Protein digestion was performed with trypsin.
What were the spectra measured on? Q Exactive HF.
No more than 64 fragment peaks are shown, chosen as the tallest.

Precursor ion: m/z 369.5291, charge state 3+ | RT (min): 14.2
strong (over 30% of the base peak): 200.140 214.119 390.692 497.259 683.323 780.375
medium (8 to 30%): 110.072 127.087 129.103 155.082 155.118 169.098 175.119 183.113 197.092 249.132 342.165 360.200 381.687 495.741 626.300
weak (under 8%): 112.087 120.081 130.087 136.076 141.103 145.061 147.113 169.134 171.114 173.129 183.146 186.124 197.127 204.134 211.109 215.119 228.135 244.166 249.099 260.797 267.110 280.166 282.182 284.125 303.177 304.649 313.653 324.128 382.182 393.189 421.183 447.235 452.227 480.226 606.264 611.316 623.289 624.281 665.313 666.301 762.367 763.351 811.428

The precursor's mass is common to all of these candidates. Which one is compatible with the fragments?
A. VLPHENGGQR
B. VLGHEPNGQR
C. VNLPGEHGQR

Answer: C
Count the b and y ions that match: 3 for A, 3 for B and 13 for C.

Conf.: 99%
Fragment annotation:
- 175.119: y1+ +R
- 303.177: y2+ +Q
- 360.200: y3+ +G
- 497.259: y4+ +H
- 249.132: y4++
- 626.300: y5+ +E
- 313.653: y5++
- 683.323: y6+ +G
- 342.165: y6++
- 780.375: y7+ +P
- 390.692: y7++
- 260.797: y7+++
- 447.235: y8++ +L
- 214.119: b2+ +VN
- 304.649: y5-H2O++
- 665.313: y6-H2O+
- 666.301: y6-NH3+
- 762.367: y7-H2O+
- 763.351: y7-NH3+
- 381.687: y7-H2O++
- 382.182: y7-NH3++
- 495.741: y9-NH3++
- 197.092: b2-NH3+
- 186.124: a2+
- 127.087: internal PG-CO
- 155.082: internal PG
- 200.140: internal NL-CO
- 228.135: internal NL
- 249.099: internal EH-H2O
- 267.110: internal EH
- 284.125: internal PGE
- 324.128: internal GEH
- 421.183: internal PGEH
- 606.264: internal PGEHGQ
- 110.072: Imm-H
- 112.087: Imm-R-NH3